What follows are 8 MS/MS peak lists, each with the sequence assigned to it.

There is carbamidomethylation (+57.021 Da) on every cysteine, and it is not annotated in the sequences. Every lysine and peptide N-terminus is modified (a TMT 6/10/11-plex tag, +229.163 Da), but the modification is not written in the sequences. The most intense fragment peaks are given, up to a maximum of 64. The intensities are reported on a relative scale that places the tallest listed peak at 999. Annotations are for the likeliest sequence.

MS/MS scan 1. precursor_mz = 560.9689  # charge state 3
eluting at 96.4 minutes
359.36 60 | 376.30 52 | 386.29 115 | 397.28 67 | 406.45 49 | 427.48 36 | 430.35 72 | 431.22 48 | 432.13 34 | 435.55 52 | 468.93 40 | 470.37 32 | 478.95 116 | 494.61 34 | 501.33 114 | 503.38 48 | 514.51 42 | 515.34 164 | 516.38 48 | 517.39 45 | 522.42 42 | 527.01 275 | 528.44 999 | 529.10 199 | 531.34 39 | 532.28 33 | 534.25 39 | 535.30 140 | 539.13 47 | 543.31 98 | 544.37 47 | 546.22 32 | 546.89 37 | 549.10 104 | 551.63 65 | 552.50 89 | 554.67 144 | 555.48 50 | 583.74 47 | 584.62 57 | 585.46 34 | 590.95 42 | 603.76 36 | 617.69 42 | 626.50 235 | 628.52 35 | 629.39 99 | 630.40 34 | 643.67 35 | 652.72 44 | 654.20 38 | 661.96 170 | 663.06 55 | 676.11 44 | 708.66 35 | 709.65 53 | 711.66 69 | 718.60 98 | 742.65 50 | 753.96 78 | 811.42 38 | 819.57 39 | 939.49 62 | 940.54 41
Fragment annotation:
- b7++, 527.01
- b9++, 626.50
- b10++, 661.96
- y5+, 501.33
- y6+, 629.39
- b11++, 718.60
- y4+, 430.35
- b6+, 939.49
- y3+, 359.36
- b6+ iso1, 940.54
- b5+, 811.42
- y6+ iso1, 630.40
Shortlist:
1) MEYSAQLQAALAR, 0.90
Elemental formula: C70[13C]4H122N19[15N]O22S; Calculated monoisotopic mass: 1679.8868 Da; Mass error: -1.1 ppm; Explained intensity: 24%; Protein match: Tyrosine-protein phosphatase non-receptor type 14 (PTPN14, Q15678); Taxon: Homo sapiens

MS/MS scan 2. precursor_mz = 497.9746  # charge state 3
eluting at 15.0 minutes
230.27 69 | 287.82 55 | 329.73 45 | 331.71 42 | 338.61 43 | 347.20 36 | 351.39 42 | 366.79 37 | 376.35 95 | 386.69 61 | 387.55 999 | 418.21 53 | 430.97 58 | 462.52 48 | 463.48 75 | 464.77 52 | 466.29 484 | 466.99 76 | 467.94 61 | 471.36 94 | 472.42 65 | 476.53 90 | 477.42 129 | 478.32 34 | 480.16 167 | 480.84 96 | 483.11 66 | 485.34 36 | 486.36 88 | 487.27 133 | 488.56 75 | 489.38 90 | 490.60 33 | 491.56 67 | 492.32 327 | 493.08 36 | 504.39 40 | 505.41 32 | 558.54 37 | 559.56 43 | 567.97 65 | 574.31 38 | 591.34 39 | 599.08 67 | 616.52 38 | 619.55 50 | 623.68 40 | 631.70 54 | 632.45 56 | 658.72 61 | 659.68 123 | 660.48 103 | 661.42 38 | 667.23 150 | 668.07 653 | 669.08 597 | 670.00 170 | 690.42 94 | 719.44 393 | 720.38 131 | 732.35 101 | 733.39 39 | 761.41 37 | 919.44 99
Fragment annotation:
- b3++, 387.55
- y4+, 719.44
- precursor-H2O+++, 492.32
- y2-NH3+, 487.27
- y4+ iso1, 720.38
- y1+, 376.35
- y3+, 632.45
- y2+, 504.39
Shortlist:
1) KADSQQK, 0.95
Elemental formula: C56[13C]12H117N14[15N]3O19; Calculated monoisotopic mass: 1490.9025 Da; Mass error: -0.4 ppm; Explained intensity: 29%; Protein match: Cytoplasmic dynein 2 heavy chain 1 (DYNC2H1, Q8NCM8); Taxon: Homo sapiens

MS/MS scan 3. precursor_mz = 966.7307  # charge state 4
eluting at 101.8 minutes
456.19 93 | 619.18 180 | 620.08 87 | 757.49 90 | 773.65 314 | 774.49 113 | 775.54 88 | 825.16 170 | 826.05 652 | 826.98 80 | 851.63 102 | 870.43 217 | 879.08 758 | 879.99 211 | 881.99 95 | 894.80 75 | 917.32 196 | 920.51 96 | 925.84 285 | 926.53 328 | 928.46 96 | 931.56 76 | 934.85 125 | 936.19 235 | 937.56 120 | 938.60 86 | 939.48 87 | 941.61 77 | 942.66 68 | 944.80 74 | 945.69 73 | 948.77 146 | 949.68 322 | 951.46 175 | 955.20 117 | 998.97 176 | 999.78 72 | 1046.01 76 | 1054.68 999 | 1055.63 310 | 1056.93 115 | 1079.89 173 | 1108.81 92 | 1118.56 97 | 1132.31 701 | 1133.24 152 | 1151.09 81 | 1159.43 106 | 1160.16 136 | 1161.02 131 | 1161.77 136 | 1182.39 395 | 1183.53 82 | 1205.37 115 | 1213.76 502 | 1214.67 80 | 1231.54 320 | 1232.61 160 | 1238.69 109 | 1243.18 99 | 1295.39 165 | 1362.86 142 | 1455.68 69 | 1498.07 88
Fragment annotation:
- y9+, 1054.68
- y15++, 879.08
- b7-H2O+, 949.68
- b19+++, 773.65
- y9+ iso1, 1055.63
- y8+, 925.84
- b6+, 870.43
- b15++, 917.32
- b13++, 825.16
- b21+++, 851.63
- y19++, 1108.81
- b5+, 757.49
- y26++, 1498.07
- b22+++, 894.80
Shortlist:
1) FGGEHIPNSPFHVLACDPLPHEEEPSEVPQLR, 0.90
Elemental formula: C170[13C]4H260N45[15N]O52S; Calculated monoisotopic mass: 3862.8940 Da; Mass error: -0.1 ppm; Explained intensity: 34%; Protein match: Filamin-C (FLNC, Q14315); Taxon: Homo sapiens

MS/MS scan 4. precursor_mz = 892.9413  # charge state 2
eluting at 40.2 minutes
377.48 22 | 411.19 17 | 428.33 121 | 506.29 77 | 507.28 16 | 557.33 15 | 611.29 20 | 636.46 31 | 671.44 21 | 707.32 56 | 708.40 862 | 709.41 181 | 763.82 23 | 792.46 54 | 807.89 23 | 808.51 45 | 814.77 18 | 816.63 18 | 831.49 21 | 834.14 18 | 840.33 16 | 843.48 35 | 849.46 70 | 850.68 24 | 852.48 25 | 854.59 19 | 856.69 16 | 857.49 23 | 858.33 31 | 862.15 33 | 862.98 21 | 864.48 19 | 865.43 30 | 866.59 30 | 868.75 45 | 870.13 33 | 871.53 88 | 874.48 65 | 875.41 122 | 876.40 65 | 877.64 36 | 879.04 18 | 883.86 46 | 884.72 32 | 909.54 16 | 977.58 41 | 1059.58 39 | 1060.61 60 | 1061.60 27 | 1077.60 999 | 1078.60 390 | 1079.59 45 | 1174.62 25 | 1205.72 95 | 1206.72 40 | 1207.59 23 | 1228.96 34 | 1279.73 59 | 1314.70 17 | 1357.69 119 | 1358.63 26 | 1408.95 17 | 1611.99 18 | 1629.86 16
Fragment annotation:
- y10+, 1077.60
- b4+, 708.40
- y10+ iso1, 1078.60
- b4+ iso1, 709.41
- y4+, 428.33
- b10+, 1357.69
- b2+, 506.29
- y10-NH3+, 1060.61
- y12+, 1279.73
- y7+, 808.51
- b7+, 977.58
- y10-H2O+, 1059.58
- y10-NH3+ iso1, 1061.60
- b10+ iso1, 1358.63
- y11-H2O+, 1174.62
- y6+, 671.44
- b2+ iso1, 507.28
- y5+, 557.33
Shortlist:
1) FESDPATHNEPGVR, 0.99
Elemental formula: C74[13C]4H118N21[15N]O26; Calculated monoisotopic mass: 1783.8692 Da; Mass error: -0.7 ppm; Explained intensity: 66%; Protein match: Septin-11 (SEPTIN11, Q9NVA2); Taxon: Homo sapiens

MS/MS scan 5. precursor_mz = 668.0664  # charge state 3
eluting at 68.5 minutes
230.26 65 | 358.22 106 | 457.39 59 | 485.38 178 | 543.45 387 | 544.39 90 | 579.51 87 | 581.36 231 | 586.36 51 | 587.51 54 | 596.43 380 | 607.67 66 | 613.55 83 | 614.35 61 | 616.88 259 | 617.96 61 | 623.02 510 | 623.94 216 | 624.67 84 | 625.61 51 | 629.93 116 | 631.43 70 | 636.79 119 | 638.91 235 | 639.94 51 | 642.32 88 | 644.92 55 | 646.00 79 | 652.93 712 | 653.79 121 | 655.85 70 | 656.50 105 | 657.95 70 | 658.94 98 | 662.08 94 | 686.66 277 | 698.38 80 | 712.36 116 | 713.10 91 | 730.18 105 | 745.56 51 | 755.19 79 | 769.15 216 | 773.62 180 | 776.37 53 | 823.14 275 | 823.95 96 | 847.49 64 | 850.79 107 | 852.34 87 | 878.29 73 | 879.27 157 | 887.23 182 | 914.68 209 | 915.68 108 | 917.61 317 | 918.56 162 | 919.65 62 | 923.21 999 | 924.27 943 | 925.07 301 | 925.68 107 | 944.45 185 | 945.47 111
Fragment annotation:
- b6++, 543.45
- y8+, 917.61
- y10++, 686.66
- y13++, 823.14
- b10++, 769.15
- b13++, 914.68
- y12++, 773.62
- y8+ iso1, 918.56
- b12++, 879.27
- b9++, 712.36
- b11++, 850.79
- b1+, 358.22
- y11++, 730.18
- precursor-H2O+++, 662.08
- y5+, 579.51
- b4+, 631.43
- b8++, 655.85
- b2+, 457.39
Shortlist:
1) QVSSPKPQIIYGAR, 0.99
Elemental formula: C85[13C]8H154N22[15N]2O24; Calculated monoisotopic mass: 2001.1777 Da; Mass error: -0.2 ppm; Explained intensity: 27%; Protein match: Tripartite motif-containing protein 5 (TRIM5, Q9C035); Taxon: Homo sapiens

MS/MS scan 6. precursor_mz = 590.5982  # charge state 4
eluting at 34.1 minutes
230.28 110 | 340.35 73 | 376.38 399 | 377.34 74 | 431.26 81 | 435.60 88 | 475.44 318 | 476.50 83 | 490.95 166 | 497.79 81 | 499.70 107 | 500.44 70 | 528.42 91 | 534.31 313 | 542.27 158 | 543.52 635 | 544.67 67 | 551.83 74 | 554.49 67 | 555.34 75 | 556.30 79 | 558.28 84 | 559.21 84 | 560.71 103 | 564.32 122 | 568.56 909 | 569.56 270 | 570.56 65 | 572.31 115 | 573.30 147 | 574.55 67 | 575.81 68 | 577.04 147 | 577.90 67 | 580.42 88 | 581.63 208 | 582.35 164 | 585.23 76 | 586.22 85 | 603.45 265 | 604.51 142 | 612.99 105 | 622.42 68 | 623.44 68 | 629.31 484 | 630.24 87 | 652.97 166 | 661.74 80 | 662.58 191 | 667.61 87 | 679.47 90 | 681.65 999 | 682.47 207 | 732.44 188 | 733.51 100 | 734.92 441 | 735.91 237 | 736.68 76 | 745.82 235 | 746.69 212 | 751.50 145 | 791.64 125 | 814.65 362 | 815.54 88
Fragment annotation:
- b8++, 681.65
- b6++, 568.56
- b10+++, 543.52
- b12+++, 629.31
- y1+, 376.38
- b10++, 814.65
- y2+, 475.44
- y3+, 603.45
- y4+, 732.44
- b3+, 542.27
- y9++, 791.64
- y7++, 564.32
- y8++, 612.99
- y4+ iso1, 733.51
- b4+, 679.47
- y2+ iso1, 476.50
- y1+ iso1, 377.34
- b4++, 340.35
Shortlist:
1) LAQHVKPEEHEQVK, 0.99
Elemental formula: C97[13C]12H178N25[15N]3O29; Calculated monoisotopic mass: 2358.3628 Da; Mass error: +0.4 ppm; Explained intensity: 48%; Protein match: Uveal autoantigen with coiled-coil domains and ankyrin repeats (UACA, Q9BZF9); Taxon: Homo sapiens

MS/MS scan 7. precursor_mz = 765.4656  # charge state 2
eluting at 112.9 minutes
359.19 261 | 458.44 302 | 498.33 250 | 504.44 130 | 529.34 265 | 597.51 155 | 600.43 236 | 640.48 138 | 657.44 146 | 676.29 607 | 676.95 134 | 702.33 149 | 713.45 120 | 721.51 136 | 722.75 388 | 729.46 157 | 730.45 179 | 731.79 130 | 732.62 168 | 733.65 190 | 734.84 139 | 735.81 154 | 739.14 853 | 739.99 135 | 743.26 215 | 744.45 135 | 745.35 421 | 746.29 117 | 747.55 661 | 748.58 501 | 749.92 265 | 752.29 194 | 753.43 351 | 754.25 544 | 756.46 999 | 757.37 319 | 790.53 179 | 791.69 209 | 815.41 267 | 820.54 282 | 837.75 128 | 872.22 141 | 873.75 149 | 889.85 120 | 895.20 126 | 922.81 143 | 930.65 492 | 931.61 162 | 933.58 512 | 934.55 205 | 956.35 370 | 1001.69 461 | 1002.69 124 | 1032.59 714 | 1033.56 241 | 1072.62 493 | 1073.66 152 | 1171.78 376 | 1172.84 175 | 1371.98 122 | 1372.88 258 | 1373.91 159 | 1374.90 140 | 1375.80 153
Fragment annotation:
- precursor-H2O++, 756.46
- b8+, 1032.59
- b7+, 933.58
- y10+, 1072.62
- y8+, 930.65
- y9+, 1001.69
- y11+, 1171.78
- b2+, 458.44
- b6+, 820.54
- b3+, 529.34
- b1+, 359.19
- y4+, 498.33
- b8+ iso1, 1033.56
- b4+, 600.43
- b7+ iso1, 934.55
- y11+ iso1, 1172.84
- y8+ iso1, 931.61
- y5+, 597.51
- y10+ iso1, 1073.66
- y7+, 873.75
- b5+, 657.44
- y9+ iso1, 1002.69
Shortlist:
1) EVAAGYLVPLLR, 0.99
Elemental formula: C69[13C]4H121N16[15N]O18; Calculated monoisotopic mass: 1528.9180 Da; Mass error: -0.9 ppm; Explained intensity: 41%; Protein match: tRNA (guanosine(18)-2'-O)-methyltransferase TARBP1 (TARBP1, Q13395); Taxon: Homo sapiens

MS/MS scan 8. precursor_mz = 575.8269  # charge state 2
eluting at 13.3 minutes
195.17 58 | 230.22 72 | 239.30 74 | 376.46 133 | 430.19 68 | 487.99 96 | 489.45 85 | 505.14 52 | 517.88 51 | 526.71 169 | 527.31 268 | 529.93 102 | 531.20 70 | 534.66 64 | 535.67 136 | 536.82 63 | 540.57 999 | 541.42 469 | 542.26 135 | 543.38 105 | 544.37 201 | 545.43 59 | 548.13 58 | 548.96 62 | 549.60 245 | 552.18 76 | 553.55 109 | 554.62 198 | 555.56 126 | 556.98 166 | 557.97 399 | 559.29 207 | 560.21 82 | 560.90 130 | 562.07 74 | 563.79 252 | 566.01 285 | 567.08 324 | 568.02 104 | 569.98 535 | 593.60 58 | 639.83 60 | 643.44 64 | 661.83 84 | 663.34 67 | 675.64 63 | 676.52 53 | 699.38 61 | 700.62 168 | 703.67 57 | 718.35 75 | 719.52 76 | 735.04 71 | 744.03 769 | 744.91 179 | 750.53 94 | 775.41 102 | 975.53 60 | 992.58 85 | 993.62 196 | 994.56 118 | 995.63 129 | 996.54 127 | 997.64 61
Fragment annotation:
- precursor-H2O++, 567.08
- b4+, 559.29
- y1+, 376.46
- b6+, 775.41
- y5+, 750.53
- b4+ iso1, 560.21
- y4+, 663.34
- y2+, 505.14
Shortlist:
1) GNSASEK, 0.90
Elemental formula: C42[13C]8H85N11[15N]2O17; Calculated monoisotopic mass: 1149.6395 Da; Mass error: -0.3 ppm; Explained intensity: 11%; Protein match: NudC domain-containing protein 1 (NUDCD1, Q96RS6); Taxon: Homo sapiens

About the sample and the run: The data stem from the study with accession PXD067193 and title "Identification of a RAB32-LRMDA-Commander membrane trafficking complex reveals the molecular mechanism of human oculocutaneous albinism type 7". Species sampled: Homo sapiens. The study identifies LRMDA as a Commander (Retriever) binding protein that links Commander to RAB32, and tests its role in melanosome biogenesis and oculocutaneous albinism type 7. GFP-trap interactomes of GFP-LRMDA (wild type and point mutants) versus GFP in RPE1-hTERT cells, and of GFP-VPS26C in MNT1 melanocytes, were quantified with TMT multiplexed proteomics. Experimental condition: material: GFP-trap pulldown from cultured cells; treatment: GFP-trap pull-down; method: TMT 10plex, high-pH fractionated, SPS-MS3, Proteome Discoverer result file. Cleavage enzyme: trypsin. For these spectra the fragmentation method was CID. The fragment scans are low resolution (about ±0.5 m/z).